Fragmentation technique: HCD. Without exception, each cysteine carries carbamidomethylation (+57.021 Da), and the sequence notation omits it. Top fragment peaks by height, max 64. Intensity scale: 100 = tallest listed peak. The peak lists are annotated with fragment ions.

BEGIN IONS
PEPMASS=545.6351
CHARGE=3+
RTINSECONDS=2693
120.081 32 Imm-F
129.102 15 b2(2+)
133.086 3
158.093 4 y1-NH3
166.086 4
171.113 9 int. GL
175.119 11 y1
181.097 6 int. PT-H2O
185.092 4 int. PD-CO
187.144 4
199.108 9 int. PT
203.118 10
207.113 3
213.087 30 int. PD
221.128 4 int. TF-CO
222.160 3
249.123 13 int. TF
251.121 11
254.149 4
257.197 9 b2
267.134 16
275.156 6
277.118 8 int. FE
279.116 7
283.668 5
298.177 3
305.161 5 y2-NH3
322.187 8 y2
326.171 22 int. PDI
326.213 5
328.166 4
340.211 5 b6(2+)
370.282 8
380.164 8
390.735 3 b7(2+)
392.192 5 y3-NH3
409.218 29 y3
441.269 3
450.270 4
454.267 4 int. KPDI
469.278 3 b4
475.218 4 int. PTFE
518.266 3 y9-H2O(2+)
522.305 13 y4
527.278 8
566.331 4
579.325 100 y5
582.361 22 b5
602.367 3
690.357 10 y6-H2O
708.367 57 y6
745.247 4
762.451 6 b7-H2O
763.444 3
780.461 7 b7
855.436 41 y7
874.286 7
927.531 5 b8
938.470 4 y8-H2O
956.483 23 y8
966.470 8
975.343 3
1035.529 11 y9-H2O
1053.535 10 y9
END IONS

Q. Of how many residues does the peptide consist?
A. A total of 14 residues.

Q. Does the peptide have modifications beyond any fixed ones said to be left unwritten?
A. No, nothing to report.

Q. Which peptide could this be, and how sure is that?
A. KKPDIPTFEGLSFR [firm]

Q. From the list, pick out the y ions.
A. y1, y2, y3, y4, y5, y6, y7, y8 and y9.